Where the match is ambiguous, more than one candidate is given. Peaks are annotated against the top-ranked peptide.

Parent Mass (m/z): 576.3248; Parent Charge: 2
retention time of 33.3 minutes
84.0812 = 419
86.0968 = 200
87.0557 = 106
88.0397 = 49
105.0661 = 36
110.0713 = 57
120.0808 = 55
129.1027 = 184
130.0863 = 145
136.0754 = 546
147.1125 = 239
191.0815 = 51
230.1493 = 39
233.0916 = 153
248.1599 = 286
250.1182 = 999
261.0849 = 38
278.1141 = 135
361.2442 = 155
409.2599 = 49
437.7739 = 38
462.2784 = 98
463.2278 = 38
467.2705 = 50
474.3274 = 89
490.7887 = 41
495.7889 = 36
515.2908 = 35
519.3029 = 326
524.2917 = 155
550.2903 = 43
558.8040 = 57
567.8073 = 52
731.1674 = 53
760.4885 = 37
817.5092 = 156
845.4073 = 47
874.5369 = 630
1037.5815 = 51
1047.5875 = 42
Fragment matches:
250.1182	a2
874.5369	y7
136.0754	immonium Y
84.0812	immonium K-NH3
519.3029	y8^2
248.1599	y2
147.1125	y1
86.0968	immonium L/I
129.1027	y1-H2O
817.5092	y6
361.2442	y3
130.0863	y1-NH3
278.1141	b2
87.0557	a1
474.3274	y4
567.8073	precursor-NH3^2
409.2599	y6^2
230.1493	y2-H2O
261.0849	b2-NH3
437.7739	y7^2
463.2278	int. YGK(gg)
Putative peptide: NYGK(gg)TILTK (prob. 0.99)
PTMs: a diglycine remnant of ubiquitin on K4; Chemical formula: C51H86N14O16; Calculated monoisotopic mass: 1150.6346 Da; Mass error: +0.4 ppm; Matched intensity: 81%; Cleavages seen: 7 of 8; Taxon: Mus musculus; Measured neutral mass: 1150.635 Da

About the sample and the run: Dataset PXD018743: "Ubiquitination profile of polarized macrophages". Source species: Mus musculus. The sample: material: macrophages; treatment: vehicle (PBS); extract: K-ε-GG ubiquitin remnant peptide enrichment. Protease for the digest: trypsin. Instrument: Q Exactive (fragmentation by HCD).